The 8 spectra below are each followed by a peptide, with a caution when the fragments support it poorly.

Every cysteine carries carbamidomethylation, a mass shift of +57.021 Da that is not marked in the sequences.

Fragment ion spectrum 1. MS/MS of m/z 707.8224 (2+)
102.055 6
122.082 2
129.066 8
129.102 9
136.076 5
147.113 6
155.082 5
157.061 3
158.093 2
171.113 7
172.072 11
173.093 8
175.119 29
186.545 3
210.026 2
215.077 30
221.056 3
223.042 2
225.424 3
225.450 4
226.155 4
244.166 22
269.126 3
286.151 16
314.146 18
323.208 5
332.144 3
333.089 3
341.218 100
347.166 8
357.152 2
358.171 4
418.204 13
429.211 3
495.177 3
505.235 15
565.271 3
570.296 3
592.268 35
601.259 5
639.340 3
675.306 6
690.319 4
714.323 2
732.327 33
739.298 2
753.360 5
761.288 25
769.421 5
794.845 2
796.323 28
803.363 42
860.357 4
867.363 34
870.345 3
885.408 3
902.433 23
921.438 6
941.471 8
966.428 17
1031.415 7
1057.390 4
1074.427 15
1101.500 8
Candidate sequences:
1. (carb)-GNVCGDAKNDPPK [strong]
PTMs: carbamylation on the N-terminus; Share of listed intensity explained: 36%; Backbone bonds with an ion: 7 of 12; Protein: Elongation factor 1-alpha (TEF1, P02994); Protein positions: 321-333; Neutral mass: 1413.630 Da
Identified fragments:
- y1-H2O, 129.102
- y1, 147.113
- b2, 215.077
- y2-H2O, 226.155
- y2, 244.166
- a3, 286.151
- b3, 314.146
- y3-H2O, 323.208
- CGD internal, 333.089
- y3, 341.218
- KND internal, 358.171
- DAKN internal, 429.211
- y7, 769.421
- y9, 941.471
- b10, 1074.427
- y10, 1101.500

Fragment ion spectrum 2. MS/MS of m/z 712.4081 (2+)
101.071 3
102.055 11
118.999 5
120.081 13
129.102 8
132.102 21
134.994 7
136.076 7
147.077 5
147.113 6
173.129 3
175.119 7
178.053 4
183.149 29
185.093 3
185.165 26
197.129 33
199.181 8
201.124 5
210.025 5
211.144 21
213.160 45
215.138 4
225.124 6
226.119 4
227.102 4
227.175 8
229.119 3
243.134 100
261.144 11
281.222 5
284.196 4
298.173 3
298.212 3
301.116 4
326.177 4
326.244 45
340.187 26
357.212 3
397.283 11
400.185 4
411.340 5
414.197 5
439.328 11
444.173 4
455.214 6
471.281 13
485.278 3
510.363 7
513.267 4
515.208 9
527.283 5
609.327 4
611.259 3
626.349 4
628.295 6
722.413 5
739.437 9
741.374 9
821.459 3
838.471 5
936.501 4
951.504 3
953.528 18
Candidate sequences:
1. LVLIANDVDPIEL [very strong]
PTMs: none; Share of listed intensity explained: 68%; Backbone bonds with an ion: 8 of 12; Neutral mass: 1422.802 Da
Identified fragments:
- imm E, 102.055
- y1, 132.102
- PI-CO internal, 183.149
- a2, 185.165
- LI-CO internal, 199.181
- PI internal, 211.144
- b2, 213.160
- LI internal, 227.175
- y2-H2O, 243.134
- y2, 261.144
- LIA internal, 298.212
- AND internal, 301.116
- b3, 326.244
- PIE internal, 340.187
- VLIA internal, 397.283
- ANDV internal, 400.185
- IAND internal, 414.197
- b4, 439.328
- NDVD internal, 444.173
- DPIE internal, 455.214
- y4, 471.281
- b5, 510.363
- b7-NH3, 722.413
- b7, 739.437
- b9-NH3, 936.501
- b9, 953.528

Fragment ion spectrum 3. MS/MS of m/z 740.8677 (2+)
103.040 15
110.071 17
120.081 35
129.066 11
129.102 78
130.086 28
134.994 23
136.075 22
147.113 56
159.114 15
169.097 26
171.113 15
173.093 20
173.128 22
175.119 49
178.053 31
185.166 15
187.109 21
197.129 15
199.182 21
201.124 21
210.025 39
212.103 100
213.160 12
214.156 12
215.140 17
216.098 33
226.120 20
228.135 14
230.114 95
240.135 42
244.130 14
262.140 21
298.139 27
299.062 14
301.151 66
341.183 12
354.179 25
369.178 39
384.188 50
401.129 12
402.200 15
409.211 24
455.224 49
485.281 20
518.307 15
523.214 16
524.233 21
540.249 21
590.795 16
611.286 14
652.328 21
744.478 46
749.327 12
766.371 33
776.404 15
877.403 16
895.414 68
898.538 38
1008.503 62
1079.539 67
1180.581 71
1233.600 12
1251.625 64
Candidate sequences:
1. (carb)-SVATAIENKDFDK [strong]
PTMs: carbamylation on the N-terminus; Share of listed intensity explained: 57%; Backbone bonds with an ion: 11 of 12; Protein: ATP-dependent 6-phosphofructokinase subunit alpha (PFK1, P16861); Protein positions: 547-559; Neutral mass: 1479.721 Da
Identified fragments:
- imm F, 120.081
- y1-H2O, 129.102
- y1-NH3, 130.086
- y1, 147.113
- VA internal, 171.113
- AT internal, 173.093
- b2-H2O, 212.103
- b2, 230.114
- y2-H2O, 244.130
- y2, 262.140
- b3, 301.151
- b4-H2O, 384.188
- b4, 402.200
- y3, 409.211
- b5-H2O, 455.224
- y4, 524.233
- y10²⁺, 590.795
- y5, 652.328
- y6, 766.371
- y7-H2O, 877.403
- y7, 895.414
- y8, 1008.503
- y9, 1079.539
- y10, 1180.581
- y11-H2O, 1233.600
- y11, 1251.625

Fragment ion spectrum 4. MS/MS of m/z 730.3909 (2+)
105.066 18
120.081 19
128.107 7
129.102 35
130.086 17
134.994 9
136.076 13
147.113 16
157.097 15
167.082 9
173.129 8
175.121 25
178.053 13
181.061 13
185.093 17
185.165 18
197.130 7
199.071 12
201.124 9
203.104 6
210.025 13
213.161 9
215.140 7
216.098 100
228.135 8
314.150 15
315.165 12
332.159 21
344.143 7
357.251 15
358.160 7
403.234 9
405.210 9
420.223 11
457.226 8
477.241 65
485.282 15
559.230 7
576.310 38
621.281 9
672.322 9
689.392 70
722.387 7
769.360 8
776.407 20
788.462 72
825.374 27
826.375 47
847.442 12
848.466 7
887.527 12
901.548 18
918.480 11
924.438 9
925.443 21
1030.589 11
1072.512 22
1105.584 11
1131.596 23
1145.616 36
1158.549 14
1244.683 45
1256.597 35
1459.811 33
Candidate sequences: none found
Neutral mass: 1458.767 Da

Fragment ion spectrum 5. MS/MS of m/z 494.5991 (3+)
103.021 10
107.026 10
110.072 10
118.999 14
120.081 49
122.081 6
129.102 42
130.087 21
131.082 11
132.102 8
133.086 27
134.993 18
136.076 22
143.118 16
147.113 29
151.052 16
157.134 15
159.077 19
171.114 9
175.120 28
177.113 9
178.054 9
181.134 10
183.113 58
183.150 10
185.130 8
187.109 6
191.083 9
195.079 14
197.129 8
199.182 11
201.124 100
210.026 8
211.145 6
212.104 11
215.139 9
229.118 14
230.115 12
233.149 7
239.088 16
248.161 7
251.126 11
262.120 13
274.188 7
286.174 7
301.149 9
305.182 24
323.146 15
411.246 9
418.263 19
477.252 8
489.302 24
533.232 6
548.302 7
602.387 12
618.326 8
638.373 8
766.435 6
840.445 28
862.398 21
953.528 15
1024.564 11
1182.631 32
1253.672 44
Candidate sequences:
1. EVASAALSELALGTK plus a sodium ion in place of a proton (+21.982 Da), site not determined [strong]
Protein: Importin subunit beta-4 (KAP123, P40069); Protein positions: 667-681; Neutral mass: 1480.775 Da
Identified fragments:
- y1-H2O, 129.102
- y1-NH3, 130.087
- y1, 147.113
- a2, 201.124
- ASA-H2O internal, 212.104
- b2, 229.118
- ASA internal, 230.115
- y2, 248.161
- ASAA internal, 301.149
- y3, 305.182
- y4, 418.263
- y5, 489.302
- y11²⁺, 548.302
- y6, 602.387
- y8, 840.445
- b9-H2O, 862.398
- y9, 953.528
- y10, 1024.564
- y12, 1182.631
- y13, 1253.672

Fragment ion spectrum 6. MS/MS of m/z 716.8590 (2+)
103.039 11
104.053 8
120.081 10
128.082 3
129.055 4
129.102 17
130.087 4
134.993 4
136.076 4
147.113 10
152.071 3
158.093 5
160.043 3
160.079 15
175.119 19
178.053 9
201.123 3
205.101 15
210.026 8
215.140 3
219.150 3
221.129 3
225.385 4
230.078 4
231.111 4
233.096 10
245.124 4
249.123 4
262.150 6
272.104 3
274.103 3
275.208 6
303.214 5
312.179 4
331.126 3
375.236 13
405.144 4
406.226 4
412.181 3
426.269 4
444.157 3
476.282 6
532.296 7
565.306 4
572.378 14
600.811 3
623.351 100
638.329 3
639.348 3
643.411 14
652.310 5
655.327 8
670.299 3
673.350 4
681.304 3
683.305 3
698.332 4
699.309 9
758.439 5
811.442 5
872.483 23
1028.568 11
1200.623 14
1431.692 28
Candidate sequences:
1. MTGDGVNDAPSLKK [very strong]
PTMs: none; Share of listed intensity explained: 34%; Backbone bonds with an ion: 8 of 13; Neutral mass: 1431.703 Da
Identified fragments:
- imm M, 104.053
- y1-H2O, 129.102
- y1-NH3, 130.087
- y1, 147.113
- a2, 205.101
- GDG internal, 230.078
- b2, 233.096
- b3-H2O, 272.104
- TGD internal, 274.103
- y2, 275.208
- TGDG internal, 331.126
- b4, 405.144
- PSLK internal, 426.269
- b5-H2O, 444.157
- y5, 572.378
- y12²⁺, 600.811
- y6, 643.411
- y7, 758.439
- y8, 872.483
- y10, 1028.568
- y12, 1200.623

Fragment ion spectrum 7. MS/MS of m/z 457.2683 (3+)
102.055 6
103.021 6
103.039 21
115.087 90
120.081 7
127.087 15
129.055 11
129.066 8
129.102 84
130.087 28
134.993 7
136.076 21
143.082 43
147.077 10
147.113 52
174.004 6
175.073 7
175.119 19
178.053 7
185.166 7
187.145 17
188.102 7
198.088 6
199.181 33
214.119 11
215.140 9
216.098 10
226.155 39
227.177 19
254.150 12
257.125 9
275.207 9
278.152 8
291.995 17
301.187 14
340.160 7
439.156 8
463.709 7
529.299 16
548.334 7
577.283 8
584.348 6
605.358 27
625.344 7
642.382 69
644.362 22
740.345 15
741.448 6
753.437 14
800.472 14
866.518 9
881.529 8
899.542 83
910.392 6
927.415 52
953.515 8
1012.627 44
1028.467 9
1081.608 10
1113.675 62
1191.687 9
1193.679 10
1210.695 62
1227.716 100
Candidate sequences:
1. (carb)-VNTLVRPNGTKK [strong]
PTMs: carbamylation on the N-terminus; Share of listed intensity explained: 57%; Backbone bonds with an ion: 7 of 11; Protein: Large ribosomal subunit protein uL23 (RPL25, P04456); Protein positions: 110-121; Neutral mass: 1368.783 Da
Identified fragments:
- a1, 115.087
- y1-H2O, 129.102
- y1-NH3, 130.087
- b1, 143.082
- y1, 147.113
- TL-CO internal, 187.145
- NT-CO internal, 188.102
- NT-H2O internal, 198.088
- TL internal, 215.140
- NT internal, 216.098
- b2, 257.125
- y2, 275.207
- b3-H2O, 340.160
- y10-H2O²⁺, 548.334
- y11-H2O²⁺, 605.358
- y7, 800.472
- y8-H2O, 881.529
- y8, 899.542
- y9, 1012.627
- y10, 1113.675
- y11-NH3, 1210.695
- y11, 1227.716

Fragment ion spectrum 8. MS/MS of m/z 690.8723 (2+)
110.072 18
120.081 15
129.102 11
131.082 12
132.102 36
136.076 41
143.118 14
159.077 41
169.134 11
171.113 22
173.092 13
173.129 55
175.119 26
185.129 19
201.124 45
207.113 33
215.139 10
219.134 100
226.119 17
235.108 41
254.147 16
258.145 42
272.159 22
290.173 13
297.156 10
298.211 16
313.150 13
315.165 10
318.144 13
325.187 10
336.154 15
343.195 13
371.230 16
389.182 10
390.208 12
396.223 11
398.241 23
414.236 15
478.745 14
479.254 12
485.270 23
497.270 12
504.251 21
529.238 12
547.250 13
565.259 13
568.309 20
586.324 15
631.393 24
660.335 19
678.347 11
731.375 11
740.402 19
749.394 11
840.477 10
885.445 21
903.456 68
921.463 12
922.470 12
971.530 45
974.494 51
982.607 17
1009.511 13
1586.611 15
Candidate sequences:
1. YATASAIAATAVASL [very strong]
PTMs: none; Share of listed intensity explained: 58%; Backbone bonds with an ion: 9 of 14; Neutral mass: 1379.730 Da
Identified fragments:
- AS-CO internal, 131.082
- y1, 132.102
- imm Y, 136.076
- AV-CO internal, 143.118
- AS internal, 159.077
- AV internal, 171.113
- AT internal, 173.092
- AI internal, 185.129
- y2-H2O, 201.124
- a2, 207.113
- y2, 219.134
- b2, 235.108
- VAS internal, 258.145
- y3-H2O, 272.159
- y3, 290.173
- AATA internal, 315.165
- b3-H2O, 318.144
- b3, 336.154
- ASAI internal, 343.195
- y4-H2O, 371.230
- b4-H2O, 389.182
- b6-H2O, 547.250
- b6, 565.259
- b7-H2O, 660.335
- b7, 678.347
- b8-H2O, 731.375
- b8, 749.394
- b10-H2O, 903.456
- b10, 921.463
- b10 iso1, 922.470
- b11-H2O, 974.494

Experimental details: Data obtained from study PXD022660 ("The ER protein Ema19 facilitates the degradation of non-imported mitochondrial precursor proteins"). Organisms in this study: Chlamydomonas reinhardtii and Saccharomyces cerevisiae. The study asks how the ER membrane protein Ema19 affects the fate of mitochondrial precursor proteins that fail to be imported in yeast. The digesting enzyme was trypsin. The instrument used was Q Exactive HF. Processing: isotope clusters collapsed and converted to charge 1; other peaks left as measured.